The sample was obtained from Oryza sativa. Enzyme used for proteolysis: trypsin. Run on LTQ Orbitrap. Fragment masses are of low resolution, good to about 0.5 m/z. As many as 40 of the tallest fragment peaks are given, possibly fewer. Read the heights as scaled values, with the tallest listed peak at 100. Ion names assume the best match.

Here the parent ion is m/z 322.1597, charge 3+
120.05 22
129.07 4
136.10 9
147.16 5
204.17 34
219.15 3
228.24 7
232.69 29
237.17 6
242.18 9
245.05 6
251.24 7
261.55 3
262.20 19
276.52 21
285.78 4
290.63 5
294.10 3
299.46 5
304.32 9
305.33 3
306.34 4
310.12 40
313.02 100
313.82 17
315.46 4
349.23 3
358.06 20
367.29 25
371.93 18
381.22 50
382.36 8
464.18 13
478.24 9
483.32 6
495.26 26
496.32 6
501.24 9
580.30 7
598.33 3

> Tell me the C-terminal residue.
K, lysine.

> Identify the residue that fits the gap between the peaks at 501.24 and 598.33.
The difference is 97.09, which corresponds to proline (P), residue mass 97.05.

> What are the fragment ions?
imm. F at 120.05, imm. Y at 136.10, y1 at 147.16, y2 at 204.17, y4++ at 232.69, b4-H2O++ at 242.18, b4++ at 251.24, y5++ at 276.52, y3-H2O at 349.23, y3 at 367.29, b6++ at 381.22, y4 at 464.18, b4 at 501.24, b5-H2O at 580.30, b5 at 598.33

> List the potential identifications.
EHFSPYGK, probability 0.99

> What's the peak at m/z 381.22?
Peak at m/z 381.22, assigned b6++: the first 6 residues (EHFSPY), charge 2+.

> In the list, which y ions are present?
y1, y2, y3, y4 and y5.

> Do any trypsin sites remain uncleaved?
None present.